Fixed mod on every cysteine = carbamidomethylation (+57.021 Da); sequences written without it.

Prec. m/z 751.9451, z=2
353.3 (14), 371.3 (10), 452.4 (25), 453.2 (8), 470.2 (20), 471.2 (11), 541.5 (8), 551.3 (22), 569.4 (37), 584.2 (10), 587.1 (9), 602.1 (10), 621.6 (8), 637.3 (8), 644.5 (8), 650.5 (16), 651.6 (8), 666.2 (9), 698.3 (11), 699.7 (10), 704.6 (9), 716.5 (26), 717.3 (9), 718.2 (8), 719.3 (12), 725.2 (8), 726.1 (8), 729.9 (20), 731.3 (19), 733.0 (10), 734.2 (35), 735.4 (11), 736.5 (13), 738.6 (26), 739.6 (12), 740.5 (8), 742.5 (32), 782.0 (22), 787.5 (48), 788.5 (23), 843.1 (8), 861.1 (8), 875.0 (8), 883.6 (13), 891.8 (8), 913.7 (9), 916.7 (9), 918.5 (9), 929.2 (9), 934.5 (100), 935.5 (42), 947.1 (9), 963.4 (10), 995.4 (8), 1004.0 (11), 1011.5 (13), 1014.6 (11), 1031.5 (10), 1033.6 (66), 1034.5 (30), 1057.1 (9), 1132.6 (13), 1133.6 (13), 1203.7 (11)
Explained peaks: 787.5 y7, 934.5 y8, 1033.6 y9, 1132.6 y10, 1203.7 y11, 371.3 b4, 470.2 b5, 569.4 b6, 716.5 b7, 452.4 b5-H2O, 551.3 b6-H2O, 541.5 a6, 742.5 prec-H2O 2+, 788.5 y7 13C, 935.5 y8 13C, 1034.5 y9 13C
Plausible peptides:
  SIVAVVFPISETLK	90%
Molecular formula: C71H119N15O20 | Share of listed intensity explained: 49% | Bond coverage: 5 of 13 | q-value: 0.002 | From protein: DUF1995 domain-containing protein (KP509_01G104600, A0A8T2VJG8) | Position in protein: 160-173 | Organism: Ceratopteris richardii | Order taken from the database: S1-V3, P8-K14

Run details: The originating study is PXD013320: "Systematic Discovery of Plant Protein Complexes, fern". Organism of origin: Ceratopteris richardii. Recorded for this sample: run type: fraction series; material: frond extract; extract: native extract, size exclusion chromatography. The digesting enzyme was trypsin. Note that the instrument was Orbitrap Fusion. Fragment m/z values are accurate only to about 0.5.